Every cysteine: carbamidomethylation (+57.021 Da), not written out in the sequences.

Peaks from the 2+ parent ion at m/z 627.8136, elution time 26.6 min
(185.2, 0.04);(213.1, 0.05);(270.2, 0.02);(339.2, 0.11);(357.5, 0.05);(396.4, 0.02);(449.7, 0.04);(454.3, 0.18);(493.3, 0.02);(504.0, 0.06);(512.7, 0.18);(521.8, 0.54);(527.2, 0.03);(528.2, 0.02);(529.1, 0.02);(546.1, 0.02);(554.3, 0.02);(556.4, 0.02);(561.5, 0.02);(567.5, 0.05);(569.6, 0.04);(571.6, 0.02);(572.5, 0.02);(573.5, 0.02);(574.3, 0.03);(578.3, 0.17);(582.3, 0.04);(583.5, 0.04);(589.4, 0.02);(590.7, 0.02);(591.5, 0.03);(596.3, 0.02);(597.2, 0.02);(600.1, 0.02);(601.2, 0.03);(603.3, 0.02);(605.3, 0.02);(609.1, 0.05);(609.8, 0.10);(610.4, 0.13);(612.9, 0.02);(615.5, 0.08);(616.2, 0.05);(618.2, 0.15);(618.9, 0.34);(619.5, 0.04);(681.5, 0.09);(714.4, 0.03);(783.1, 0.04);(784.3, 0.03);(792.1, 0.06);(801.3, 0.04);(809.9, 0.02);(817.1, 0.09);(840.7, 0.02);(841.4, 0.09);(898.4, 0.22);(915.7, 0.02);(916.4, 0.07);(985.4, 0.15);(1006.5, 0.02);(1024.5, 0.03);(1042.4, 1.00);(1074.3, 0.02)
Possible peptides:
* VIGSGCNLDSAR[+6.0201] - secure
Elemental formula: C43[13C]6H85N17O19S | Theoretical neutral mass: 1253.6130 Da | Share of listed intensity explained: 68% | Cleavages seen: 10 of 11 | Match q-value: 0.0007 | Observed mass: 1253.613 Da | Stretches of unproven order: S10-A11
Ion assignments: 185.2 a2; 213.1 b2; 339.2 y3 or b4-H2O; 449.7 y8(2+); 454.3 y4; 493.3 y9(2+); 512.7 y10-H2O(2+); 521.8 y10(2+); 567.5 y5; 574.3 b6; 578.3 y11(2+); 618.9 precursor-H2O(2+); 681.5 y6; 801.3 b8; 841.4 y7; 898.4 y8; 916.4 b9; 985.4 y9; 1024.5 y10-H2O; 1042.4 y10; 1074.3 b11

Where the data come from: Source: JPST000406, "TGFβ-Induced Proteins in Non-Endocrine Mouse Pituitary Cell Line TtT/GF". Taxonomy: Mus musculus. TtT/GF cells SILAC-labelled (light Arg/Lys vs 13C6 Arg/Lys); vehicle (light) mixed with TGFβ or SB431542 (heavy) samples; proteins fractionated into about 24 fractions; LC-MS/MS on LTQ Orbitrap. Proteolysis was carried out with trypsin. Source instrument: LTQ Orbitrap. Low-resolution MS/MS; allow 0.5 m/z on fragment masses.